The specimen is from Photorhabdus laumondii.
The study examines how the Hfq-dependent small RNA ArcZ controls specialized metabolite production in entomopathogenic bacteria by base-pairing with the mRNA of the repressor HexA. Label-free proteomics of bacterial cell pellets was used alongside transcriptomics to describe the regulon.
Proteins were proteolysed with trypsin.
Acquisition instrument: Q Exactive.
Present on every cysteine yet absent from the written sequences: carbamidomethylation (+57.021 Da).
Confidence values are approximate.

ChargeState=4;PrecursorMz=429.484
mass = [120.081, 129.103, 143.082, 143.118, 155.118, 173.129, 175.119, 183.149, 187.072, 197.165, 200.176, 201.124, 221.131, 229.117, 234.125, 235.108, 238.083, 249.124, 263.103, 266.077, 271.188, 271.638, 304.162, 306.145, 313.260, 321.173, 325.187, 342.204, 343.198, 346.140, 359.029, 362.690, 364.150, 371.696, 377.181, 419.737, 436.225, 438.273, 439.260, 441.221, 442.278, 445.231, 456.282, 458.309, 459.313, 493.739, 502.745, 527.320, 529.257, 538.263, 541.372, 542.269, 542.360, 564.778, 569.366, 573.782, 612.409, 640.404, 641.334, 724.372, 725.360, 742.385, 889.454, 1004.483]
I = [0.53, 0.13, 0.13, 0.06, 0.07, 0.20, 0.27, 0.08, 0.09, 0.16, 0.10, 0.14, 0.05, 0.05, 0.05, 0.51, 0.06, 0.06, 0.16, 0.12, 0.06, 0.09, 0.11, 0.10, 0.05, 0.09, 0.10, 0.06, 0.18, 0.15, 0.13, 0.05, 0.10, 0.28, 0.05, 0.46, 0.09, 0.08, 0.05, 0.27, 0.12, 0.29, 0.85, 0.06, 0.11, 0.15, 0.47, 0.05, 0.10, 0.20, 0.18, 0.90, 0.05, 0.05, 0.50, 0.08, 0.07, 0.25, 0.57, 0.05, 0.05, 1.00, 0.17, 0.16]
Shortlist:
1) KVDLIAAN[Deamidated]FTVTHER | high, 99%
Modifications: deamidation on N8; Monoisotopic mass: 1713.9050 Da; Explained intensity: 84%; Bond coverage: 12 of 14; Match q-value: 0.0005; Protein: Transporter substrate-binding domain-containing protein (GPY51_18500, A0A6L9JT05); Protein positions: 93-107; Species: Photorhabdus laumondii; Measured neutral mass: 1713.907 Da; Order not fixed by the main ion series: K1-D3
Assigned peaks:
- y1, 175.119
- y2, 304.162
- y3, 441.221
- y4, 542.269
- y4++, 271.638
- y5, 641.334
- y5++, 321.173
- y6, 742.385
- y6++, 371.696
- y7, 889.454
- y7++, 445.231
- y8, 1004.483
- y8++, 502.745
- y9++, 538.263
- y10++, 573.782
- b3, 343.198
- b4, 456.282
- b5, 569.366
- b6, 640.404
- y6-H2O, 724.372
- y6-NH3, 725.360
- y6-H2O++, 362.690
- y7-H2O++, 436.225
- y8-H2O++, 493.739
- y9-H2O++, 529.257
- y10-H2O++, 564.778
- b3-H2O, 325.187
- b4-H2O, 438.273
- b4-NH3, 439.260
- a2, 200.176
- a5, 541.372
- a6, 612.409
- internal AA, 143.082
- internal TV-CO, 173.129
- internal AN[Deamidated], 187.072
- internal TV, 201.124
- internal FT-CO, 221.131
- internal DL, 229.117
- internal N[Deamidated]F-CO, 235.108
- internal FT, 249.124
- internal N[Deamidated]F, 263.103
- internal DLI, 342.204
- internal N[Deamidated]FT-H2O, 346.140
- internal N[Deamidated]FT, 364.150
- imm F, 120.081